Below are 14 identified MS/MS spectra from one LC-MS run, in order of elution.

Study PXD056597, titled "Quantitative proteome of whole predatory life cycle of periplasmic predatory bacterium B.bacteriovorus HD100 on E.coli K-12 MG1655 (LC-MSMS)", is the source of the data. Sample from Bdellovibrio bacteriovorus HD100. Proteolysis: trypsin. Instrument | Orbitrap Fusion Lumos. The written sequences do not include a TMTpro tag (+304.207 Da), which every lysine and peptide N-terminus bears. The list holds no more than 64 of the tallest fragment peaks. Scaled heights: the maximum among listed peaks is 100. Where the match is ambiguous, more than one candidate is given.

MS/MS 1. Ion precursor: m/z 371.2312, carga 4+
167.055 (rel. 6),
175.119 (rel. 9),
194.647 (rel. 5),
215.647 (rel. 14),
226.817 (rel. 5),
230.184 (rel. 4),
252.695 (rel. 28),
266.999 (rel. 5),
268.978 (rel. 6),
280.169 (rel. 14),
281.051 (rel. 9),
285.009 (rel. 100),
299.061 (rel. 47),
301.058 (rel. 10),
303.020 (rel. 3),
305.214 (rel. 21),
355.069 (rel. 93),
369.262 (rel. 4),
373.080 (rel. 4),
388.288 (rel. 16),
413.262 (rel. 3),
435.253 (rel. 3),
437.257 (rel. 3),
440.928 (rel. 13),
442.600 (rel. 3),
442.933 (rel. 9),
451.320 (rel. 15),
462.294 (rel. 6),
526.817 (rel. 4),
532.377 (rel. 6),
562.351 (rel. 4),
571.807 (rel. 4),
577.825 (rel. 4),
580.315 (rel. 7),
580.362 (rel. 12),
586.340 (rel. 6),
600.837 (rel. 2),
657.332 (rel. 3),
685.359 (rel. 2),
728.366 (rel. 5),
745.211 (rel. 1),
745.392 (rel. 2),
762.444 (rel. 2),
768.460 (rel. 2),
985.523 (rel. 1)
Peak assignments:
y1 +R	175.119
y3^2 +VR	215.647
y4^2 +E	280.169
y6 +AD	745.392
b1^2 +K	369.262
b3^2 +AD	462.294
b4^2 +E	526.817
y3-NH3	413.262
y5-NH3	657.332
y6-NH3	728.366
cleaved tag	305.214
Interpretation: KADEVRR (highly likely, 90%)
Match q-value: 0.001

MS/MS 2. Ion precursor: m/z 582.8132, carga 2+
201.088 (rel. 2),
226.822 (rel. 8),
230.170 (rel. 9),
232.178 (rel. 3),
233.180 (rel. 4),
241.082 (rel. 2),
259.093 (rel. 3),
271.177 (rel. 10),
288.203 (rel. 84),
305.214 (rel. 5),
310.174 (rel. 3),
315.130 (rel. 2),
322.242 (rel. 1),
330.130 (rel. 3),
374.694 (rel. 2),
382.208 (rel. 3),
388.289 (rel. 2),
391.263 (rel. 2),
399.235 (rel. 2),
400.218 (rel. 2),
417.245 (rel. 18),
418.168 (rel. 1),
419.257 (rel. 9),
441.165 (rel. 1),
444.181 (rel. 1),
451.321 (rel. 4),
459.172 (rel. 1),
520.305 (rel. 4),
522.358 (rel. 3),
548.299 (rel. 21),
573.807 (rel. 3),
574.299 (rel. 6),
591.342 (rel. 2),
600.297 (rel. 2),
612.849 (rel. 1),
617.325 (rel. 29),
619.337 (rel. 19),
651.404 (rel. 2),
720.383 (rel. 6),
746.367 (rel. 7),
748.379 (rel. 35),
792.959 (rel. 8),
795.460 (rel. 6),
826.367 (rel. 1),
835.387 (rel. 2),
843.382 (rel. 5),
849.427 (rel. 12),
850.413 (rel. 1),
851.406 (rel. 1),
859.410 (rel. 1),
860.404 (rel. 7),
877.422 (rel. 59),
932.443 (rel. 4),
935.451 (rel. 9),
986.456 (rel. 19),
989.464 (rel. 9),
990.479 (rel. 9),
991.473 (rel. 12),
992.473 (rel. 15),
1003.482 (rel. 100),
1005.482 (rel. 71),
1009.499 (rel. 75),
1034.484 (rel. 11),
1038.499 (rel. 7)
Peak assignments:
y2 +IR	288.203
y3 +E	417.245
y5 +AE	617.325
y6 +E	746.367
b1 +N	419.257
b2 +E	548.299
b3 +A	619.337
b4 +E	748.379
b5 +E	877.422
y2-NH3	271.177
y3-H2O	399.235
y3-NH3	400.218
y5-NH3	600.297
b5-H2O	859.410
a1	391.263
a2	520.305
a3	591.342
a4	720.383
a5	849.427
p-H2O^2	573.807
p-NH3^2	574.299
internal EA	201.088
internal EE-H2O	241.082
internal EE	259.093
internal EAE	330.130
internal EAEE	459.172
cleaved tag	305.214
Interpretation: NEAEEIR (highly likely, 95%)
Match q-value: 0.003

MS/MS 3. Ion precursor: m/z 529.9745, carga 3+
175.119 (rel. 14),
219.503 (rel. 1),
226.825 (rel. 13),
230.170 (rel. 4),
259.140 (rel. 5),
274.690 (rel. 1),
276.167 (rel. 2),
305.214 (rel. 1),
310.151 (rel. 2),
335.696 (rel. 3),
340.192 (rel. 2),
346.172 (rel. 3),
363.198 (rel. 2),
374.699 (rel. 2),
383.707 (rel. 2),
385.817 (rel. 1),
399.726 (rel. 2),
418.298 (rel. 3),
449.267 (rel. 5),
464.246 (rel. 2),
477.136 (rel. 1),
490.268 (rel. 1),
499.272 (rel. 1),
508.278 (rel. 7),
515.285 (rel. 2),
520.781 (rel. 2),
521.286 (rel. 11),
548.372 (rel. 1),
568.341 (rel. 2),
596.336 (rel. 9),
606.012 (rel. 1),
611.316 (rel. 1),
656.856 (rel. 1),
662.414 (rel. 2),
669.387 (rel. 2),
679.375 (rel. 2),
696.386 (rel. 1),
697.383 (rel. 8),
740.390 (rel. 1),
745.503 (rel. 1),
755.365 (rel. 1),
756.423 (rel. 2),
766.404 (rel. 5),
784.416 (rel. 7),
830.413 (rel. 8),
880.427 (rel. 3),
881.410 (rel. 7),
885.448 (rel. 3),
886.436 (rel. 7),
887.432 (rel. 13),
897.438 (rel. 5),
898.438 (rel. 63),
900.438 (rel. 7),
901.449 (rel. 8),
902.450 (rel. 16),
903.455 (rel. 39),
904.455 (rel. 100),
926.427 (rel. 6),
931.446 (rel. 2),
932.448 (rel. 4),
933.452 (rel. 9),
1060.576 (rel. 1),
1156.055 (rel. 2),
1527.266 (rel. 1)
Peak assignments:
y2 +PK	548.372
y2^2	274.690
y4 +GG	662.414
b1 +I	418.298
b3^2 +HD	335.696
b4^2 +Q	399.726
b7^2 +QGG	520.781
y7-H2O^2	508.278
cleaved tag	305.214
Interpretation: IHDQQGGPK (highly likely, 90%)
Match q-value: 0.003
Likely also present: GSFTSTR, charge 2, m/z 530.29; its peaks: y1 175.119, y2 276.167, y3 363.198, b2 449.267, y4 464.246, b3 596.336, y5 611.316, b4 697.383, b5 784.416

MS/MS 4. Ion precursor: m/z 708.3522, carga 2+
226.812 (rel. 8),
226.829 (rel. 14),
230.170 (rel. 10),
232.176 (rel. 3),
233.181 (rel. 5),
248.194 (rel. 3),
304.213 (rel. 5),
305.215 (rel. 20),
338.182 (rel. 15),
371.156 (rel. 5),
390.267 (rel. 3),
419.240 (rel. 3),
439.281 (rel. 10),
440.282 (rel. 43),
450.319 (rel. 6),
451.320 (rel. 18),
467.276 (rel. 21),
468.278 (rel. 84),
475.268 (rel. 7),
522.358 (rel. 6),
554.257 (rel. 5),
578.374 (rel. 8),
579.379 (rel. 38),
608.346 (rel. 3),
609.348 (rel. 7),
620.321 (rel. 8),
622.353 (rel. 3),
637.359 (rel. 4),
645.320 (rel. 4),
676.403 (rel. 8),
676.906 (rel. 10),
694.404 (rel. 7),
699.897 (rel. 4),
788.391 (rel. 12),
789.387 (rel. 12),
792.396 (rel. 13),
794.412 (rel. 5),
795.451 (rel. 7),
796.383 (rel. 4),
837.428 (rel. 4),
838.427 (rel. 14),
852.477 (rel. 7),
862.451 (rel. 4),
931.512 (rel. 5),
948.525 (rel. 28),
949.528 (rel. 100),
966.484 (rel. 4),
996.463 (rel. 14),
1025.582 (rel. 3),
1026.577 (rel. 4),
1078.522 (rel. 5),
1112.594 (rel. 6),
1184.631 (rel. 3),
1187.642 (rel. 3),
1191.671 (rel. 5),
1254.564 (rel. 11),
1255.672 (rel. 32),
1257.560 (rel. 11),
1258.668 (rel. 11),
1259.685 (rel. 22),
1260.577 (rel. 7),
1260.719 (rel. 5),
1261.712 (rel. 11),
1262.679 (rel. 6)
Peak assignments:
y2 +YR	338.182
y4 +SE	554.257
y6 +IE	796.383
y8 +AE	996.463
b3 +DAE	620.321
b5 +IE	862.451
b7 +SE	1078.522
cleaved tag	305.215
Interpretation: DAEIESEYR (highly likely, 90%)
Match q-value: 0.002
Likely also present: YPGTDGAK, charge 2, m/z 708.90; its peaks: y1 451.320, y2 522.358, y3 579.379, b3 622.353, y4 694.404, y5 795.451, b5 838.427, y6 852.477, y7 949.528, b7 966.484

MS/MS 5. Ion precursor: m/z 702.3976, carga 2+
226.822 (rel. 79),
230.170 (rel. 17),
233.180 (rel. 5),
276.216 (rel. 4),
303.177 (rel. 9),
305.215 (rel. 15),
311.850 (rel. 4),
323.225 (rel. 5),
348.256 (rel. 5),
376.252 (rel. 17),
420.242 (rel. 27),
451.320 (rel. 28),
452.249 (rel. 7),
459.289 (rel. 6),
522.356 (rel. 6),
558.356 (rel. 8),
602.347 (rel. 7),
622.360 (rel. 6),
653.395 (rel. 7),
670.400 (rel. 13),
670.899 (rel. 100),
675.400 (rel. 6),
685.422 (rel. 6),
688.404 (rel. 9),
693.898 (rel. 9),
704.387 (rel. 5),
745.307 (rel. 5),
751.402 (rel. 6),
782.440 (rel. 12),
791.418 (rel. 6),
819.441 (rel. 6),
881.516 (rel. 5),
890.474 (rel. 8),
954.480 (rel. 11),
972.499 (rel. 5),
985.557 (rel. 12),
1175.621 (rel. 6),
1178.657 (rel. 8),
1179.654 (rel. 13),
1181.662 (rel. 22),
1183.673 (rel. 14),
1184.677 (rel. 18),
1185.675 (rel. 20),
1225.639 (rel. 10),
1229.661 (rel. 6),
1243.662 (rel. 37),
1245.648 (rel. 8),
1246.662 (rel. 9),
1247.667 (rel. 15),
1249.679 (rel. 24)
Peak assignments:
y1 +K	451.320
y2 +A	522.356
y3 +M	653.395
y4 +E	782.440
y5 +V	881.516
b1 +M(+15.99)	452.249
b3 +AV	622.360
b4 +E	751.402
b2-CH4SO	459.289
b3-CH4SO	558.356
p-CH4SO^2	670.400
p-NH3^2	693.898
cleaved tag	305.215
Interpretation: M(+15.99)AVEMAK (highly likely, 90%)
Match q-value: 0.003

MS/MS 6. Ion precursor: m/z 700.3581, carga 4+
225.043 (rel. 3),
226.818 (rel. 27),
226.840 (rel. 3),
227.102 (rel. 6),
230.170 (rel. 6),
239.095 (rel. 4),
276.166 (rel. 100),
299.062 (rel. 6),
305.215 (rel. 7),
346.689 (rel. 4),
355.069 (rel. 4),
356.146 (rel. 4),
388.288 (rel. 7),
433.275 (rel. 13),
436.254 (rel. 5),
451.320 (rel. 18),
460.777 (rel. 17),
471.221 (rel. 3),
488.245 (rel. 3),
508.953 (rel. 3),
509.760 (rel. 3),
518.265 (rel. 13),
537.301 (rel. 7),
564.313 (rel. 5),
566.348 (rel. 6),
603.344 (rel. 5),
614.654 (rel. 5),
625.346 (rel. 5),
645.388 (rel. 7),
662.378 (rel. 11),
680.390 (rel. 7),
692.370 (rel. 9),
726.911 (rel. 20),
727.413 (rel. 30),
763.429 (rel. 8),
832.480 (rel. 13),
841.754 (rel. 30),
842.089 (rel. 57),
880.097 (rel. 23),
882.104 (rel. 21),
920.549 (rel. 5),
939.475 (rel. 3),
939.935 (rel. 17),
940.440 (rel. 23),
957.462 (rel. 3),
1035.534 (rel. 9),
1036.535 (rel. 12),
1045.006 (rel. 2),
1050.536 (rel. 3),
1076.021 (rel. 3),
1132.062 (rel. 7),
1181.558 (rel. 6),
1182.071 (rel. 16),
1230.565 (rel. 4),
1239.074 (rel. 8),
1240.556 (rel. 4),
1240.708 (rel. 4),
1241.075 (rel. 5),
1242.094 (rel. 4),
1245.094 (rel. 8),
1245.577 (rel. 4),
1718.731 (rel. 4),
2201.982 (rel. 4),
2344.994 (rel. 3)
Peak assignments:
y2 +TR	276.166
y4 +PD	488.245
y5 +K	920.549
y5^2	460.777
y8^2 +GID	603.344
y10^3 +RY	508.953
y13^3 +AMD	614.654
b1 +M	436.254
b2 +T	537.301
b5 +YQE	957.462
b13^2	939.935
b16^3 +KPD	841.754
y4-NH3	471.221
b5-NH3	940.440
internal DKP	645.388
cleaved tag	305.215
b16^3 13C	842.089
Interpretation: MTYQEAMDRYGIDKPDTR (highly likely, 90%)
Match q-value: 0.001

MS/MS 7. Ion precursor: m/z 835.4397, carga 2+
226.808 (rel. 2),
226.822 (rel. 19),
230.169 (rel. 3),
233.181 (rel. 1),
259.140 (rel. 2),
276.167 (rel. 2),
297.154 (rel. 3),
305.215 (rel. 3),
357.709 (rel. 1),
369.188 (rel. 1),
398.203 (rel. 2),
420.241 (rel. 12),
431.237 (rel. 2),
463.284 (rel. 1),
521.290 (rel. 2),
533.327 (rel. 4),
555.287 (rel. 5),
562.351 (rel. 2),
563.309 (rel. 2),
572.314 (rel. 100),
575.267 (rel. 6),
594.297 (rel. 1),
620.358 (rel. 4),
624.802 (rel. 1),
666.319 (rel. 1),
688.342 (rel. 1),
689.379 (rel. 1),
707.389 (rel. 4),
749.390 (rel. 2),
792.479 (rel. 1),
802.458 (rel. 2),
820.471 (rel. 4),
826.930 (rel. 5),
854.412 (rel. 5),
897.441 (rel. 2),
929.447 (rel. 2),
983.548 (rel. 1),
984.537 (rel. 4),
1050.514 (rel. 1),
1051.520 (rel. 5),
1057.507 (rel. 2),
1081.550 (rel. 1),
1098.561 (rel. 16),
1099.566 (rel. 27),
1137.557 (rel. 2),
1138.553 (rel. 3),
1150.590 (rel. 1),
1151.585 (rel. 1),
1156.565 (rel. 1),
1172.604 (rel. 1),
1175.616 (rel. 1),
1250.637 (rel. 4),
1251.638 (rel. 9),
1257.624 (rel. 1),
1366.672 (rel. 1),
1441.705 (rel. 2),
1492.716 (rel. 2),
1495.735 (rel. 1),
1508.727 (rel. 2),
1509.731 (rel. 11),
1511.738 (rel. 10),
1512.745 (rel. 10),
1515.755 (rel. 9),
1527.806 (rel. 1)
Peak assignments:
y2 +TR	276.167
y5 +PAQ	572.314
y9	1050.514
y10 +S	1137.557
y11 +L	1250.637
b1 +D	420.241
b2 +L	533.327
b3 +S	620.358
b4 +S	707.389
b5 +L	820.471
b6 +Y	983.548
b7 +D	1098.561
y2-NH3	259.140
y5-NH3	555.287
b4-H2O	689.379
b5-H2O	802.458
a5	792.479
p-NH3^2	826.930
internal PAQ	297.154
internal PAQT	398.203
cleaved tag	305.215
Interpretation: DLSSLYDPAQTR (almost certain, 99%)
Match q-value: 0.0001
Likely also present: YWENHDVTVQAYSSAQFR, charge 3, m/z 835.74; its peaks: b4 897.441, y8 929.447, y9 1057.507, y11 1257.624

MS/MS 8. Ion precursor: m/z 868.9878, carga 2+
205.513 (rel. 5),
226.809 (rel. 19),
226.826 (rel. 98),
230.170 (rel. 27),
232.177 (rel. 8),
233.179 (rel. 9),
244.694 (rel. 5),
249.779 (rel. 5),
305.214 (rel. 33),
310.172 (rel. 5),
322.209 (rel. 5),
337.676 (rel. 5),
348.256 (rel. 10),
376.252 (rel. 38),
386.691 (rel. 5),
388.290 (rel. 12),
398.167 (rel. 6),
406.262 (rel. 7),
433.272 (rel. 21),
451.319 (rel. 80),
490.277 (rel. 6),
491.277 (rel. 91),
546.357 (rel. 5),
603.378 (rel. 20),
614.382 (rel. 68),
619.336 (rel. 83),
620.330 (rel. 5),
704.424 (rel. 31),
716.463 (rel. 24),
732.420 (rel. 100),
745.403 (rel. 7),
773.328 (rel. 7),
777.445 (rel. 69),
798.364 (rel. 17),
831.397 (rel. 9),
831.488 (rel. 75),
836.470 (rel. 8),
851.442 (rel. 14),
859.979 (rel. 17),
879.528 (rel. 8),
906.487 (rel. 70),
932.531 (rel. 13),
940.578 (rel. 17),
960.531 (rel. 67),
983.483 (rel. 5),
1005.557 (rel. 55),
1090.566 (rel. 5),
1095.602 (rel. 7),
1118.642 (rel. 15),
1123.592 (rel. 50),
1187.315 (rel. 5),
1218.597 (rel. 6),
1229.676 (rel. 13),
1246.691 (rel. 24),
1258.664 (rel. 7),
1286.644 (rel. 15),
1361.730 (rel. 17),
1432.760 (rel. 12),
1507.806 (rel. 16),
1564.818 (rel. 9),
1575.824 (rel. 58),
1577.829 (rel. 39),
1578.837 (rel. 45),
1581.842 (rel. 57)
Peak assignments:
y1 +K	451.319
y2 +Y	614.382
y3 +Y	777.445
y4 +E	906.487
y5 +V	1005.557
y6 +I	1118.642
y7 +Q	1246.691
y8 +D	1361.730
b1 +A	376.252
b2 +D	491.277
b3 +Q	619.336
b4 +I	732.420
b5 +V	831.488
b6 +E	960.531
b7 +Y	1123.592
y7-NH3	1229.676
a1	348.256
a4	704.424
a6	932.531
a7	1095.602
p-H2O^2	859.979
cleaved tag	305.214
Interpretation: ADQIVEYYK (almost certain, 99%)
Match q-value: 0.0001

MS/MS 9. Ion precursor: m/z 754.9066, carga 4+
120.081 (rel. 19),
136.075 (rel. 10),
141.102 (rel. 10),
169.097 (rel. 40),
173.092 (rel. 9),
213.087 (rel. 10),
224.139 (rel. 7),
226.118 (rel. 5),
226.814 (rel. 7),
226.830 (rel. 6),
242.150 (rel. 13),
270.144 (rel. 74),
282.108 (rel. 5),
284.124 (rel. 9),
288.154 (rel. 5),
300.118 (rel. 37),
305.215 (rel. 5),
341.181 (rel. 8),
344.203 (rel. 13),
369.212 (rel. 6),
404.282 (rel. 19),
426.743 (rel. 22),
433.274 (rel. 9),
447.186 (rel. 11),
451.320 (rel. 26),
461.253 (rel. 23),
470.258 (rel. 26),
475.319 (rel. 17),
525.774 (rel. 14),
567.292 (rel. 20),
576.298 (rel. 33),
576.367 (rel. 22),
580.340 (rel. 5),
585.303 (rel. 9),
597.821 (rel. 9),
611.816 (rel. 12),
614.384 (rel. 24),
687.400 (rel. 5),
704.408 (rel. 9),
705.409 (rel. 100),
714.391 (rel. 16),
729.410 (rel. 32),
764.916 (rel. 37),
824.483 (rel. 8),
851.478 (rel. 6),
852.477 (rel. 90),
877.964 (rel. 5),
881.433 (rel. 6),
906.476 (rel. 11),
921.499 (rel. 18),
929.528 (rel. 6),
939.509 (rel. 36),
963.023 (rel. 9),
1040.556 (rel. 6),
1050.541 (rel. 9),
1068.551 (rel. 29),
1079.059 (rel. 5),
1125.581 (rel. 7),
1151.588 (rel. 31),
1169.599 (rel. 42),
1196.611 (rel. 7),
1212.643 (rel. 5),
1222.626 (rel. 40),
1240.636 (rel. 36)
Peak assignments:
y1 +K	451.320
y2 +Y	614.384
y3 +D	729.410
y5 +SI	929.528
b1 +Q	433.274
b2 +F	580.340
b5 +EGD	881.433
b7^2 +NK	714.391
b8^2 +T	764.916
b10^2 +PE	877.964
b11^2 +G	906.476
b12^2 +L	963.023
y4-H2O	824.483
b14-H2O^2	1079.059
immonium F	120.081
immonium Y	136.075
cleaved tag	305.215
Interpretation: QFEGDNKTPEGLYSIDYK (almost certain, 99%)
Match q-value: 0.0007

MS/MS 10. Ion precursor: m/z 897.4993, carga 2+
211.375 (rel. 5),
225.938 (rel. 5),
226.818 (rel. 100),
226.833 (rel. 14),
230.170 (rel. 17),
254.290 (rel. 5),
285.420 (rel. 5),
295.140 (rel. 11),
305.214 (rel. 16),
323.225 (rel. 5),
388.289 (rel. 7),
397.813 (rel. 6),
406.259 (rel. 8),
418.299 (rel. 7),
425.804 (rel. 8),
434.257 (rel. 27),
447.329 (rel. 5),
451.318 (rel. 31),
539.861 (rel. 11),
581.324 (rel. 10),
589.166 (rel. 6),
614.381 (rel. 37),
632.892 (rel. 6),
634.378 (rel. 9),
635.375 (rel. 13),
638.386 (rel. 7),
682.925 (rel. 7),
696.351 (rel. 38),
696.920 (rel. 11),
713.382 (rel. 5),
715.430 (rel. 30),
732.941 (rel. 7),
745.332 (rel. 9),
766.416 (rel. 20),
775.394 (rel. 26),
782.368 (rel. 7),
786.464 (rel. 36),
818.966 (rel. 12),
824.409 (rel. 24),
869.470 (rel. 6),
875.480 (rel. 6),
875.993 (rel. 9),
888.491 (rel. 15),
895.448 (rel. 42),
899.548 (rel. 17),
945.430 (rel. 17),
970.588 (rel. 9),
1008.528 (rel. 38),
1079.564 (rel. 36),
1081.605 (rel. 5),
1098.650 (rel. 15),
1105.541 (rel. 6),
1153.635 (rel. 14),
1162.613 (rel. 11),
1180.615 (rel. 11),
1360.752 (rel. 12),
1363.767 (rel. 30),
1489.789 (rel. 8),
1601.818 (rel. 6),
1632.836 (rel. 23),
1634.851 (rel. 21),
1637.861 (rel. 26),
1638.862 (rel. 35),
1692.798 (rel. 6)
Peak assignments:
y1 +K	451.318
y2 +Y	614.381
y3 +T	715.430
y4 +A	786.464
y5 +L	899.548
y6 +A	970.588
y7 +Q	1098.650
y9 +FD	1360.752
b1 +E	434.257
b2 +F	581.324
b3 +D	696.351
b4 +Q	824.409
b5 +A	895.448
b6 +L	1008.528
b7 +A	1079.564
b8 +T	1180.615
b8-H2O	1162.613
a1	406.259
p-H2O^2	888.491
cleaved tag	305.214
Interpretation: EFDQALATYK (almost certain, 99%)
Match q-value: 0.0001

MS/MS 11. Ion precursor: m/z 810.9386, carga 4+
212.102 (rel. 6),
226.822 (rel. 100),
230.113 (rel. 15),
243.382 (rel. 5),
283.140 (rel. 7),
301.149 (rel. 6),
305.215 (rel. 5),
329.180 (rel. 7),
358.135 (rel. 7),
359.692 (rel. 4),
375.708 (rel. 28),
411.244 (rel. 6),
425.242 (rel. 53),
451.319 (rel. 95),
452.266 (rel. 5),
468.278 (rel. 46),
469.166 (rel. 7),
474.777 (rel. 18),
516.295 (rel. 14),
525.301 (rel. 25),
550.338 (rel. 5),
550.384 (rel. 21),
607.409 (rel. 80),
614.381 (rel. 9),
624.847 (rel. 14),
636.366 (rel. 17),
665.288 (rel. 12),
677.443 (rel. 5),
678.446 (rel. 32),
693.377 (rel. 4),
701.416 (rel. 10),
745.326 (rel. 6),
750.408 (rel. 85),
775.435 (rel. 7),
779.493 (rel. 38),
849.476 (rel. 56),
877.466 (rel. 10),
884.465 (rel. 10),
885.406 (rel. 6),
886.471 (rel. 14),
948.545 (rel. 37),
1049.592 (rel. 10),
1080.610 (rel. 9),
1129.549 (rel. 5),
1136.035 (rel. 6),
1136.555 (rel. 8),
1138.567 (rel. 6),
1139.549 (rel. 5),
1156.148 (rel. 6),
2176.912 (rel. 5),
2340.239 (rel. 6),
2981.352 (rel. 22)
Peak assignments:
y1 +K	451.319
y2 +V	550.384
y3 +G	607.409
y4 +A	678.446
y5 +T	779.493
y8 +SDV	1080.610
b1 +Y	468.278
b3 +PA	636.366
b4 +N	750.408
b5 +V	849.476
b6 +V	948.545
b7 +T	1049.592
internal TQ-H2O	212.102
internal TQ	230.113
internal PAN	283.140
internal TQA	301.149
internal VTQ	329.180
internal AGND	358.135
cleaved tag	305.215
Interpretation: YPANVVTQAGNDAQVTQVSDVTAGVK (highly likely, 90%)
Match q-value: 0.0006

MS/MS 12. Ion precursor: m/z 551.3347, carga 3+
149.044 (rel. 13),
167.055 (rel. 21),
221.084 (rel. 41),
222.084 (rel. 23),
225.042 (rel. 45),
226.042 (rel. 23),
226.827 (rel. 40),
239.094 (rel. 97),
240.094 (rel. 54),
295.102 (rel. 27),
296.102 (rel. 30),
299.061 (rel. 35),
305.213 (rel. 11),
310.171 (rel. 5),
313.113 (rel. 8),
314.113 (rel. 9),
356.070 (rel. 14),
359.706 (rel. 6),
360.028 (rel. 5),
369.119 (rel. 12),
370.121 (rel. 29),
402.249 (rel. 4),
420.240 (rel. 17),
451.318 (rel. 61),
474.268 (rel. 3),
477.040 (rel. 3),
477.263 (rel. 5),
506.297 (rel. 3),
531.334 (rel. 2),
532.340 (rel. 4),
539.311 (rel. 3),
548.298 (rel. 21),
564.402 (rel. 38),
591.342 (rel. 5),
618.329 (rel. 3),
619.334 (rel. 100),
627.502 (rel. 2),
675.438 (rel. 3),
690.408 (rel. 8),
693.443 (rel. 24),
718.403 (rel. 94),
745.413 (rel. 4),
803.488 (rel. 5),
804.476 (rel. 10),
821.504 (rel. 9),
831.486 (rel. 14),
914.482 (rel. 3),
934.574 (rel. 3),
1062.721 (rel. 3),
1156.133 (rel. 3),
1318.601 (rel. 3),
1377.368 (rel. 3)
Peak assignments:
y1 +K	451.318
y2 +L	564.402
y3 +E	693.443
y4 +Q	821.504
b1 +D	420.240
b2 +G	477.263
b3 +A	548.298
b4 +A	619.334
b5 +V	718.403
b6 +L	831.486
y3-H2O	675.438
y4-H2O	803.488
y4-NH3	804.476
y4-H2O^2	402.249
a4	591.342
a5	690.408
cleaved tag	305.213
Interpretation: DGAAVLQELK (almost certain, 99%)
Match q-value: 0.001

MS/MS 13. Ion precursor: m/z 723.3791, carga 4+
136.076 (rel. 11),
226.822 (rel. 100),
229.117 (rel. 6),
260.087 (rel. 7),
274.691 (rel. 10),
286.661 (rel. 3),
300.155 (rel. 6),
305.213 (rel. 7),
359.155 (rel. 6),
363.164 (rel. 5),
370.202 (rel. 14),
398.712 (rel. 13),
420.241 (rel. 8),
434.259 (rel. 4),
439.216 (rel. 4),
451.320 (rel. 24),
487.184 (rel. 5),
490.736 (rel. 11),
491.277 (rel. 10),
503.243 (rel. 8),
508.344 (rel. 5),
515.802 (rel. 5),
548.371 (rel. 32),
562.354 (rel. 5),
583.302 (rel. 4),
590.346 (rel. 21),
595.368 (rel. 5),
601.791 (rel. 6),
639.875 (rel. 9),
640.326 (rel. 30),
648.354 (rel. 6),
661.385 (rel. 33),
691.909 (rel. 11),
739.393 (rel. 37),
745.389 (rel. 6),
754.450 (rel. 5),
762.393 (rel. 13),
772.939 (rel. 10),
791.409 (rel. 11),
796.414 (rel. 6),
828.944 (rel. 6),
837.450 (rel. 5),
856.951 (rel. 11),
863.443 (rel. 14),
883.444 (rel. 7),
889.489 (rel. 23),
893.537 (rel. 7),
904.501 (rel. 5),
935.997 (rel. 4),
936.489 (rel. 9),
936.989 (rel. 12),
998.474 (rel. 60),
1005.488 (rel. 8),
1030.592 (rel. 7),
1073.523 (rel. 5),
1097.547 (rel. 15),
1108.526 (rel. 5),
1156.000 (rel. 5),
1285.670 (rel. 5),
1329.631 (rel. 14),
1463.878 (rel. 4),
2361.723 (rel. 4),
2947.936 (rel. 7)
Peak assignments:
y1 +K	451.320
y2 +P	548.371
y2^2	274.691
y8^2	639.875
y12^2	856.951
y14^2 +GT	935.997
b1 +E	434.259
b2 +G	491.277
b3 +V	590.346
b4 +A	661.385
b6 +LD	889.489
a3	562.354
internal ALD	300.155
internal GTGF	363.164
cleaved tag	305.213
Interpretation: EGVALDMGTGFDDFRDLAQPK (almost certain, 99%)
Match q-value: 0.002

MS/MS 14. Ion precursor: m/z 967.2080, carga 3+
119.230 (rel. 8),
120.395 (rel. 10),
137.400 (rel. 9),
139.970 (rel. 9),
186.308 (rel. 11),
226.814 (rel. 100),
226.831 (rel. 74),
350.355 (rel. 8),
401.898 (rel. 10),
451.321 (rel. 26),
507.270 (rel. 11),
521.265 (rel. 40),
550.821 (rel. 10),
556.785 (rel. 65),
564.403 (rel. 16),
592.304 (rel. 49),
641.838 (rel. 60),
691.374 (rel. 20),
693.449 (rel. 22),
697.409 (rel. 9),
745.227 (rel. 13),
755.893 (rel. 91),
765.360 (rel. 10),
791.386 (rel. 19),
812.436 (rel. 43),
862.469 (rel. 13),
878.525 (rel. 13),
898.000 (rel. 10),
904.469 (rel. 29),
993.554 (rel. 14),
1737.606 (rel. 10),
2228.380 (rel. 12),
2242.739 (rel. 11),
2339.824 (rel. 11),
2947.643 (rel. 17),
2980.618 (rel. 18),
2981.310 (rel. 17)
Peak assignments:
y1 +K	451.321
y2 +I	564.403
y3 +E	693.449
y5 +NA	878.525
y6 +D	993.554
b4	791.386
b5 +L	904.469
b6^2 +H	521.265
b7^2 +A	556.785
b8^2 +A	592.304
b9^2 +V	641.838
b10^2 +V	691.374
b11^2 +E	755.893
b12^2 +L	812.436
Interpretation: DENQLHAAVVELVALDNAEIK (almost certain, 99%)
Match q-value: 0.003